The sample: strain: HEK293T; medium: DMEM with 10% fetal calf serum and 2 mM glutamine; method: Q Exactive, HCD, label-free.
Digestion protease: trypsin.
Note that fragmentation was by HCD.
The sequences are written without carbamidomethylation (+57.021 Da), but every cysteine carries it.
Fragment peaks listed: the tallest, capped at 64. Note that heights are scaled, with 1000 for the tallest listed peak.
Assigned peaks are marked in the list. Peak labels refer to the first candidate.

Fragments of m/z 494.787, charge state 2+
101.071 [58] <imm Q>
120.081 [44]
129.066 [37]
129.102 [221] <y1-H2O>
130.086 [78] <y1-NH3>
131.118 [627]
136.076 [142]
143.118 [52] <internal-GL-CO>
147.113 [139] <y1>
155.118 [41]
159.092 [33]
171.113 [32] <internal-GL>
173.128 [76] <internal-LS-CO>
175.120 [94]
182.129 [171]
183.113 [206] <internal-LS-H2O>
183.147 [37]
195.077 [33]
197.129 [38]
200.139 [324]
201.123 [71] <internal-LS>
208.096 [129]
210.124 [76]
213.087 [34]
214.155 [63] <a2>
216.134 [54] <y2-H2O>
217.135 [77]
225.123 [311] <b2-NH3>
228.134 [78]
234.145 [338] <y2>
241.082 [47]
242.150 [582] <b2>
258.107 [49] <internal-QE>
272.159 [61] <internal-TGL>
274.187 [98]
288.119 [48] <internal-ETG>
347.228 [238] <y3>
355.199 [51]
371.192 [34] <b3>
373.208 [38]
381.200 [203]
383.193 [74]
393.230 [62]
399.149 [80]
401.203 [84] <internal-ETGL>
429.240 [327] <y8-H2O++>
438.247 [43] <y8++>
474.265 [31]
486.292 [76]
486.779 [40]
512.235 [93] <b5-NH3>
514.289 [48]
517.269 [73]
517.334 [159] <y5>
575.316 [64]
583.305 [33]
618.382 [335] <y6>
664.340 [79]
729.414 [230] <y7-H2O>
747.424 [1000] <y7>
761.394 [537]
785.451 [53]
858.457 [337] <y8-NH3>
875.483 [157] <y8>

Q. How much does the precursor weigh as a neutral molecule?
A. (m/z − 1.00728) × 2 = 987.559 Da.

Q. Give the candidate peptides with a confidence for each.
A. LQETGLLSK 99%

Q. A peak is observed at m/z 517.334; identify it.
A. m/z: 517.334 | Ion: y5 | Description: the last 5 residues (GLLSK), charge 1+

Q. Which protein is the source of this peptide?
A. Histone deacetylase 5 (HDAC5, Q9UQL6), residues 718 to 726.

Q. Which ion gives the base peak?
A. At m/z 747.424: y7, corresponding to the last 7 residues (ETGLLSK), charge 1+.

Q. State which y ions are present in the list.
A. y1, y2, y3, y5, y6, y7 and y8.